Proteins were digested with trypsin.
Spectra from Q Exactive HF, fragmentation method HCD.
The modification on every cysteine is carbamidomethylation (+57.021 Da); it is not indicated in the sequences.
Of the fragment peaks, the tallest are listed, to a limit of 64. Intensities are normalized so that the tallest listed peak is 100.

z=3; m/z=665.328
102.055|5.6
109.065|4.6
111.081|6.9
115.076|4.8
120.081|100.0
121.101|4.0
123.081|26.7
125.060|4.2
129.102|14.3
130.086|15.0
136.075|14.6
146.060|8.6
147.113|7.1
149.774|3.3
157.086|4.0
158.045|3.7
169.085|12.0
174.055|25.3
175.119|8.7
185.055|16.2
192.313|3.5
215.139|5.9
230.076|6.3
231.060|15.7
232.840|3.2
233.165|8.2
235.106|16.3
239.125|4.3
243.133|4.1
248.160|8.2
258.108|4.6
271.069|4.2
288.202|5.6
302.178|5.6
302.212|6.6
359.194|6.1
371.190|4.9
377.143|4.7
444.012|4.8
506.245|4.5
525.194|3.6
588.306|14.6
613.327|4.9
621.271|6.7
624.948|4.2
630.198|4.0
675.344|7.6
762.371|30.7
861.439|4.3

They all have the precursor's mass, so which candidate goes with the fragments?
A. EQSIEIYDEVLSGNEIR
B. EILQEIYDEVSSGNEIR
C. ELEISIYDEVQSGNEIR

B, i.e. EILQEIYDEVSSGNEIR. Ion matches (b and y): 5 for A, 8 for B and 5 for C.

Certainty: 99%
Matched peaks: a1 (102.055), imm(Y) (136.075), y1 (175.119), a2 (215.139), b2 (243.133), y2 (288.202), int. LQE (371.190), y5 (588.306), b5 (613.327), y6 (675.344), y7 (762.371), y8 (861.439)